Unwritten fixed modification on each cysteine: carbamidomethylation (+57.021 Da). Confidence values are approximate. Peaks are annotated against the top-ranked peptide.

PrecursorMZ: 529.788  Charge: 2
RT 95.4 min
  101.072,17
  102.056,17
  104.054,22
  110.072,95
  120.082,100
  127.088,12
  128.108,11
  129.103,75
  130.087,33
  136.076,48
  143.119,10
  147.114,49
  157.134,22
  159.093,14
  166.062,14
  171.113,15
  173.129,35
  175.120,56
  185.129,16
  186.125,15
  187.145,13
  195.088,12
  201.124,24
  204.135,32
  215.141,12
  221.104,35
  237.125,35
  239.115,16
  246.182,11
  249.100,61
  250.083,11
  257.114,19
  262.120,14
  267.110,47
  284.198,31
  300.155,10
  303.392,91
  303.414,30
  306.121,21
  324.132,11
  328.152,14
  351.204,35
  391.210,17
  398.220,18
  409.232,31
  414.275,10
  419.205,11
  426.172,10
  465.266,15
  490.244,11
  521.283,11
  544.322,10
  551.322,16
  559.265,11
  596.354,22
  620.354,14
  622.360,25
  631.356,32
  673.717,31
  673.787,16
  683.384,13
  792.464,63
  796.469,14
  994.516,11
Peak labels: 102.056: a1 | 110.072: H immonium | 120.082: F immonium | 129.103: y1-H2O | 130.087: y1-NH3 | 147.114: y1 | 186.125: y2-H2O | 204.135: y2 | 239.115: a2 | 249.100: b2-H2O | 267.110: b2 | 306.121: b3-H2O | 324.132: b3 | 351.204: y3 | 419.205: b4-H2O | 465.266: y9(2+) | 490.244: b5-H2O | 551.322: y5 | 622.360: y6 | 792.464: y8
Peptide call: EHGIASLFGK - 99%
Mods: none; Molecular formula: C48H75N13O14; Cleavages seen: 8 of 9; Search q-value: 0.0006; Organism: Drosophila melanogaster

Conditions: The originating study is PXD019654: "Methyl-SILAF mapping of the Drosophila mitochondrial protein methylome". The sample originates from Drosophila melanogaster. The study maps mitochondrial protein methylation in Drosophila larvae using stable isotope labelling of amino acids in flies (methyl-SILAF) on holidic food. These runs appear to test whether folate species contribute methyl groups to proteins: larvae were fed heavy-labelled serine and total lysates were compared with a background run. Enzymatic digestion was performed using trypsin. Dissociation method: HCD.